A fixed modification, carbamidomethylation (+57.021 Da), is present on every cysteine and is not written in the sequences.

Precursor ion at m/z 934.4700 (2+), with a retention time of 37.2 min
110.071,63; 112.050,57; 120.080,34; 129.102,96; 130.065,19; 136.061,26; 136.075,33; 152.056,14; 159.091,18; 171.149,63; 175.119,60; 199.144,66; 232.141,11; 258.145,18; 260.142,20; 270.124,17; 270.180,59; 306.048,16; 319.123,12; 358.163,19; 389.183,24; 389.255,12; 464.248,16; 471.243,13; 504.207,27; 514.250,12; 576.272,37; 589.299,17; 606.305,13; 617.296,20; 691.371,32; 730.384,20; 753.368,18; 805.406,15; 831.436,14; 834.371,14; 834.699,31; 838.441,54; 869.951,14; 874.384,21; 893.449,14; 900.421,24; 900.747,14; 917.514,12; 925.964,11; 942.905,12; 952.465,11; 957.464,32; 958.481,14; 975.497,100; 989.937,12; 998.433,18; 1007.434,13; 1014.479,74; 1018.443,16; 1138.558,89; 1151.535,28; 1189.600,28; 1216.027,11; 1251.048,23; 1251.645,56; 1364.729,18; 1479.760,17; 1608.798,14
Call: MKEDILYHFNLTTSR
Reliability: 0.99
Also possible: none in contention
Molecular formula: C83H130N22O25S
Theoretical neutral mass: 1866.9298 Da
Precursor error: -2.3 ppm
Share of listed intensity explained: 45%
Cleavages seen: 11 of 14
Source protein: Uridine phosphorylase 1 (UPP1, Q16831)
Organism: Homo sapiens
Measured neutral mass: 1866.925 Da
Peak assignments: 110.071 = imm H | 120.080 = imm F | 136.075 = imm Y | 175.119 = y1 | 258.145 = internal-KE | 260.142 = b2 | 358.163 = internal-EDI | 389.183 = b3 | 464.248 = y4 | 471.243 = internal-EDIL | 504.207 = b4 | 589.299 = a5 | 617.296 = b5 | 691.371 = y6 | 730.384 = b6 | 753.368 = b12^2 | 838.441 = y7 | 893.449 = b7 | 925.964 = precursor-NH3^2 | 958.481 = y8-NH3 | 975.497 = y8 | 1138.558 = y9 | 1251.645 = y10 | 1364.729 = y11 | 1479.760 = y12 | 1608.798 = y13

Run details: The specimen is from Homo sapiens. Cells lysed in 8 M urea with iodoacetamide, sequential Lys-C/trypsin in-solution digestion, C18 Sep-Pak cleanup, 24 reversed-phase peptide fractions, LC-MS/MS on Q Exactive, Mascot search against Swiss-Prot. The sample: run type: fraction series; strain: MHCC97H; material: cells; health: hepatocellular carcinoma; method: Q Exactive, data-dependent LC-MS/MS. Method used for fragmentation: HCD.